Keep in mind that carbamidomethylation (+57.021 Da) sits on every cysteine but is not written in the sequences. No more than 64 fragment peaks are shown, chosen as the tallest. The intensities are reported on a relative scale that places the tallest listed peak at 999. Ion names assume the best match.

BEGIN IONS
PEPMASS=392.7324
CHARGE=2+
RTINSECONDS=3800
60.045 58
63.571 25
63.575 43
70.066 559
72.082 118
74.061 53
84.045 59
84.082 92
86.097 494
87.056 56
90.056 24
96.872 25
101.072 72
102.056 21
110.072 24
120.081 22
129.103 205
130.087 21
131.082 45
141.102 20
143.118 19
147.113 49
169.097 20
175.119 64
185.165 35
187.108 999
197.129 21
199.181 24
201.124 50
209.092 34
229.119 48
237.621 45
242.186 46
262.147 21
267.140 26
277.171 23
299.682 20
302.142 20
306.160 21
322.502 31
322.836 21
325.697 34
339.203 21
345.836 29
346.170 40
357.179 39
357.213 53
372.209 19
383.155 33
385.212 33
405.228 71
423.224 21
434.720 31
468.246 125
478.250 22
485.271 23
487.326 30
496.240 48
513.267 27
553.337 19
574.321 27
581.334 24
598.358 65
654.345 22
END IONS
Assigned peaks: 70.066 imm. P, 84.045 imm. Q-NH3, 84.082 imm. K-NH3, 86.097 imm. L/I, 90.056 y1, 101.072 imm. Q, 169.097 y2-H2O, 187.108 y2, 201.124 internal-DL-CO, 229.119 internal-DL, 242.186 b2, 299.682 b5^2+, 339.203 b3-H2O, 357.179 internal-DLQ, 357.213 b3, 485.271 internal-KDLQ, 581.334 b5-NH3, 598.358 b5, 654.345 y6-NH3
Peptide: LKDLQPA, likely or LKDQLPA, unlikely
The peaks leave doubt about the order of one residue pair.
Precursor neutral mass: 783.450 Da

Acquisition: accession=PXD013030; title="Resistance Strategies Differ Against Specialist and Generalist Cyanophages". The sample: organism: Synechococcus; treatment: cyanophage infection. The peptides result from digestion with trypsin. MS/MS on Q Exactive, fragmentation by HCD.